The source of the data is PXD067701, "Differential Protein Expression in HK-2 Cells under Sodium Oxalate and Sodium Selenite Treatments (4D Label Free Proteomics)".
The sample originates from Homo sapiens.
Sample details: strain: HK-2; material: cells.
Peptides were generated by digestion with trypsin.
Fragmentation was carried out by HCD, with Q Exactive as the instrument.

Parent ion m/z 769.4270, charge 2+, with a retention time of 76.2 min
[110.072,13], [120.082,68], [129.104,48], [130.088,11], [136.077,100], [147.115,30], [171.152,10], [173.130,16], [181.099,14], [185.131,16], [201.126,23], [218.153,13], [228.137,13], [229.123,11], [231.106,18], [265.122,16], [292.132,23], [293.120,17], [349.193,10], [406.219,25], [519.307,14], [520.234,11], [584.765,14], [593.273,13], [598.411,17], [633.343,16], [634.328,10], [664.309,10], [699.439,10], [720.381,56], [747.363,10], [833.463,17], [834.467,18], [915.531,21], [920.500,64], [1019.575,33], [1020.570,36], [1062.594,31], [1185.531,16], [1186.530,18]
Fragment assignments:
y1: 147.115
y8: 915.531
y9: 1062.594
b2: 185.131
y1-H2O: 129.104
y1-NH3: 130.088
imm. F: 120.082
imm. Y: 136.077
Shortlist: {"IAYQFTDTPLQIK": "good"}
PTMs: none; Theoretical neutral mass: 1536.8188 Da; Error: +13.4 ppm; Explained intensity: 35%; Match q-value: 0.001; Species: Homo sapiens; Cleavage: one end was not made by the enzyme; Order taken from the database: I1-A2, Y3-Q4, T6-I12